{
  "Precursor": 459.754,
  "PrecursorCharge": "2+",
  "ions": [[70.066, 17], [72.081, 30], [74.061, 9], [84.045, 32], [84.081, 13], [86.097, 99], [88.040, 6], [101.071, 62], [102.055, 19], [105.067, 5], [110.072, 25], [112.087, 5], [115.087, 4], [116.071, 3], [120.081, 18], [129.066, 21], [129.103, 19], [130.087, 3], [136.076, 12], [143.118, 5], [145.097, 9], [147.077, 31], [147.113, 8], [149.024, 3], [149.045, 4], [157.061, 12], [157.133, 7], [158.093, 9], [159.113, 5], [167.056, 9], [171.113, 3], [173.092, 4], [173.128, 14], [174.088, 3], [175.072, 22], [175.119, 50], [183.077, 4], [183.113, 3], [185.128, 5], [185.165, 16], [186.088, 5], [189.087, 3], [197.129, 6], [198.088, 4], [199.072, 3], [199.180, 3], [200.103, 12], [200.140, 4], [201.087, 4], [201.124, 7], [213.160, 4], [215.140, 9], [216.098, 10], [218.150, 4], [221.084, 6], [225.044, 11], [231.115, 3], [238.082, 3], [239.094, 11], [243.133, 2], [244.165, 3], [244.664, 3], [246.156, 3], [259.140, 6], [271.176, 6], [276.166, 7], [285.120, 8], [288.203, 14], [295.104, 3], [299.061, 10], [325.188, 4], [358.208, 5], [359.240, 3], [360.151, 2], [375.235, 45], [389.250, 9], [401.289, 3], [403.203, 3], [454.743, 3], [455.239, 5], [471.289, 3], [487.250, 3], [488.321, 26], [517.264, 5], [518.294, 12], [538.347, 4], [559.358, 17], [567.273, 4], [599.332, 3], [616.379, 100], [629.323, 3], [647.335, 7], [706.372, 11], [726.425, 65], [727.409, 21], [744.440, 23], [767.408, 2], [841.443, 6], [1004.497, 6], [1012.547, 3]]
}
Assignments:
ion	m/z
y1	175.12
y2	288.20
y3	375.24
y4	488.32
y4^2	244.66
y5	559.36
y6	616.38
y7	744.44
b2	175.07
b4	360.15
y1-NH3	158.09
y2-NH3	271.18
y3-NH3	358.21
y4-NH3	471.29
y7-H2O	726.43
y7-NH3	727.41
b2-H2O	157.06
b3-H2O	285.12
a2	147.08
internal-GA	129.07
internal-AL-CO	157.13
internal-LS-CO	173.13
internal-LS-H2O	183.11
internal-AL	185.13
internal-QG	186.09
internal-SQ-H2O	198.09
internal-LS	201.12
internal-SQ	216.10
Imm-Q-NH3	84.05
Imm-L/I	86.10
Imm-Q	101.07
Imm-R-NH3	112.09
Proposed peptide: SSQGALSLR (near certain, 99%)
Mods: none; Molecular formula: C37H67N13O14; Matched intensity: 61%; Bonds covered: 7 of 8; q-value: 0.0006; Species: Sordaria macrospora; Observed mass: 917.493 Da; Order taken from the database: none

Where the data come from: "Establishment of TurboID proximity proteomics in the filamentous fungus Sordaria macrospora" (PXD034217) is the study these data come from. The sample under study is from Sordaria macrospora. Conditions of this sample: material: mycelium; medium: Sordaria Westergaard's medium with 50 nM biotin and 40 mg/L arginine; time: 4 days growth; treatment: biotin boost 10 µM, 30 min; extract: biotin affinity purification (Strep-Tactin). The proteins had been digested by trypsin. The measurements were made on Q Exactive HF. Multiply charged fragments may be listed at their singly charged m/z, since the data were charge-deconvoluted.